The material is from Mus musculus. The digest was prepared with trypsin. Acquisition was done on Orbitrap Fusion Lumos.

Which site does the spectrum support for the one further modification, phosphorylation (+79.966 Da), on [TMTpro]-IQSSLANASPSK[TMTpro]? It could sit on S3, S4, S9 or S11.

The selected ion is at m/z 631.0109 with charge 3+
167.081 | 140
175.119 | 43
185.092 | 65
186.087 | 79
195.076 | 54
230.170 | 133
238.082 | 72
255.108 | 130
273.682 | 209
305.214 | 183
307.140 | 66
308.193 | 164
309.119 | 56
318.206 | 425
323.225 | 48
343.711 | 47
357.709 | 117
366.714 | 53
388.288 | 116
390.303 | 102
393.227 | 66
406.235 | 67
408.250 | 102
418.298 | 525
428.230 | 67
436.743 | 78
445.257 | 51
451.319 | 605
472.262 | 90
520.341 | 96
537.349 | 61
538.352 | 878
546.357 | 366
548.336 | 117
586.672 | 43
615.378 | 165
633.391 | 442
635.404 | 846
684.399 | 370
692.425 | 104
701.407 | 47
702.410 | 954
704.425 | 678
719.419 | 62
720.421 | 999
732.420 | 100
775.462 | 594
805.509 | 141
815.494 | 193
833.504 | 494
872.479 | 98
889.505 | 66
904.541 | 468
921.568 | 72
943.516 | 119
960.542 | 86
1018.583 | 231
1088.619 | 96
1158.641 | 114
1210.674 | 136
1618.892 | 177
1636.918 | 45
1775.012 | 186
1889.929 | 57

The answer is S9, corresponding to [TMTpro]-IQSSLANAS[Phospho]PSK[TMTpro]. When tested against y3 2+ at 318.206, y2 at 538.352 and y3 at 635.404, the placement at S9 holds and the placement at S11 does not. Localization to S9 is in line with b4 at 720.421, b5 at 833.504 and b6 at 904.541; localization to S4 is not. For b4 at 720.421, b5 at 833.504 and b6 at 904.541, S9 gives a match and placement on S3 gives none.

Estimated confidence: 99%
Peaks accounted for: 720.421 is b4, 702.410 is b4-H2O, 538.352 is y2, 635.404 is y3, 704.425 is y4-H3PO4, 451.319 is y1, 775.462 is y5-H3PO4, 418.298 is b1, 833.504 is b5, 904.541 is b6, 633.391 is b3, 318.206 is y3 2+, 546.357 is b2, 1018.583 is b7, 815.494 is b5-H2O, 305.214 is tag ion, 615.378 is b3-H2O, 805.509 is a5, 167.081 is internal-PS-H2O, 1158.641 is b9-H3PO4, 692.425 is a4, 390.303 is a1, 520.341 is y2-H2O, 960.542 is y7-H3PO4, 186.087 is internal-AN, 889.505 is y6-H3PO4, 185.092 is internal-PS, 445.257 is y6-H3PO4 2+